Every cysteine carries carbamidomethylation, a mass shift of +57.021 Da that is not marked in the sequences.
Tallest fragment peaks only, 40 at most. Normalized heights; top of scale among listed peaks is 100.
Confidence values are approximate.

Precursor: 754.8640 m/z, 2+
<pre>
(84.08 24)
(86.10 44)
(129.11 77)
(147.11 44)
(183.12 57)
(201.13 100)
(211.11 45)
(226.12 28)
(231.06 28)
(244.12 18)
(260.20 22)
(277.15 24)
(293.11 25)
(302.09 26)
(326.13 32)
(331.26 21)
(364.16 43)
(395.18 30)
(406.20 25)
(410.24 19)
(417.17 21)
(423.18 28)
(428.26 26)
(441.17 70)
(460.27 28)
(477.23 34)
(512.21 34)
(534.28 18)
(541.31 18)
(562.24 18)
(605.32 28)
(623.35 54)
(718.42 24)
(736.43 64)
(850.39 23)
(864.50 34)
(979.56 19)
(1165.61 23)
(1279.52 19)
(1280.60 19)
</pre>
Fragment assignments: [(147.11, "y1"), (260.20, "y2"), (331.26, "y3"), (460.27, "y4"), (623.35, "y5"), (736.43, "y6"), (864.50, "y7"), (979.56, "y8"), (1165.61, "y10"), (1280.60, "y11"), (129.11, "y1-H2O"), (605.32, "y5-H2O"), (718.42, "y6-H2O"), (211.11, "b2-H2O"), (326.13, "b3-H2O"), (441.17, "b4-H2O"), (512.21, "b5-H2O"), (201.13, "a2"), (86.10, "L/I immonium")]
Interpretation: EVDDADKLYEAIK, 0.99
Calculated monoisotopic mass: 1507.7406 Da
Intensity explained: 59%
Bonds covered: 10 of 12
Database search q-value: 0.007
From protein: monodehydroascorbate reductase (NADH) (VNO77_15984, A0AAN9QPI5)
Location: 215-227
Measured neutral mass: 1507.713 Da
Stretches of unproven order: E1-V2, D4-A5

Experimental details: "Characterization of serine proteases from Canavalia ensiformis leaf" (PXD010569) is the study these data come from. Sampled organism(s): Canavalia ensiformis. Experimental condition: run type: fraction series; material: leaf; extract: water extract, benzamidine-sepharose affinity eluate (serine protease enriched); fraction: gel band 7. Proteins were digested with trypsin. MS instrument: Q-Tof micro. MS2 resolution: low (0.5 m/z tolerance).